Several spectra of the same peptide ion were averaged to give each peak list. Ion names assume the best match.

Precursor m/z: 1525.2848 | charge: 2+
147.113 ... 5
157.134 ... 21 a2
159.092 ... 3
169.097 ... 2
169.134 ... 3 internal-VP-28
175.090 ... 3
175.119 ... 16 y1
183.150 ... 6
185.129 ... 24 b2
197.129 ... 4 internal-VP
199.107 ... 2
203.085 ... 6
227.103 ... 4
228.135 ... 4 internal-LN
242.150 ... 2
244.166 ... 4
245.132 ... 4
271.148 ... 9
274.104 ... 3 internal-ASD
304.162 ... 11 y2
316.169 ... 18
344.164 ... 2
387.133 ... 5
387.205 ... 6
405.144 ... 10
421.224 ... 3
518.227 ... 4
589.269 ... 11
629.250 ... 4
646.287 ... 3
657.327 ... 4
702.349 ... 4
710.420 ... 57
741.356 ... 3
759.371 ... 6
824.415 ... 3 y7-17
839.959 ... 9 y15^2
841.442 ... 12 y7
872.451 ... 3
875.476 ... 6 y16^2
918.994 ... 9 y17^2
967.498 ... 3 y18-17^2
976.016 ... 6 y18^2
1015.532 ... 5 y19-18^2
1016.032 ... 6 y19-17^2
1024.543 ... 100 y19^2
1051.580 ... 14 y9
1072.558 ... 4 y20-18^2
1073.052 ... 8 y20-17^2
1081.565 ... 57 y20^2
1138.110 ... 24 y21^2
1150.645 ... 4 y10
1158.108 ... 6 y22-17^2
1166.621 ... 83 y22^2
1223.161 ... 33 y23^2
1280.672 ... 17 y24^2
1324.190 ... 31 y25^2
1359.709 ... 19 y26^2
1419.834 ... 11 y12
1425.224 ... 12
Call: AIM(+15.99)ASDLGLNPNSAGSDIRVPLPPLTEER (highly likely, 95%)
PTMs: oxidation on M3; Formula: C130H217N37O45S; Intensity explained: 73%; Protein: Ribosome-recycling factor (frr, P0A805); Order not shown by the fragments: A1-I2, G15-D17, I18-R19, P21-L22, P23-E27

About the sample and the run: The sample was sourced from Escherichia coli. Fragmentation method: HCD.